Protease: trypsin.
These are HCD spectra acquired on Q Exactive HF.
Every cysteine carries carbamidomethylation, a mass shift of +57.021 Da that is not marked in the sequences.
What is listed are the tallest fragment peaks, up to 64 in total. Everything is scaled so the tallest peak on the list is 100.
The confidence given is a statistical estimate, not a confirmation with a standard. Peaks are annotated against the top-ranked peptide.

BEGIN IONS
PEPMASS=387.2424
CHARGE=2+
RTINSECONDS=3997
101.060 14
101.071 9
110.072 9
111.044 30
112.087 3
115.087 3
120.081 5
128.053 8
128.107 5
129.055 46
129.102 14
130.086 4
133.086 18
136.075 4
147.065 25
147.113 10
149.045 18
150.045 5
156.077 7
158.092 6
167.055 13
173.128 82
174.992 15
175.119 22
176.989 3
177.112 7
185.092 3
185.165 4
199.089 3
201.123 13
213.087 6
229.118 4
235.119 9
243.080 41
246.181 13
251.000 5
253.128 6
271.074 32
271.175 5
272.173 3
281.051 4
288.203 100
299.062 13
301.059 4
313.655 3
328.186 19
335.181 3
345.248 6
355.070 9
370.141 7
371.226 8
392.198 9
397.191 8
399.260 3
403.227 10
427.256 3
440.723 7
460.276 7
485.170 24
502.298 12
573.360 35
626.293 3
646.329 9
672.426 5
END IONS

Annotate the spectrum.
{"129.102": "y1-H2O", "130.086": "y1-NH3", "147.113": "y1", "173.128": "a2", "201.123": "b2", "246.181": "y2", "328.186": "internal VLD", "345.248": "y3", "427.256": "internal VLDV", "460.276": "y4", "573.360": "y5", "672.426": "y6"}

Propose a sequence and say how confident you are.
TVLDVVK, high, 99%

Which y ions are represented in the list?
y1, y2, y3, y4, y5 and y6.

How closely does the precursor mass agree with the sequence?
Taking 387.2420 as the calculated m/z, the error equals +1.0 ppm.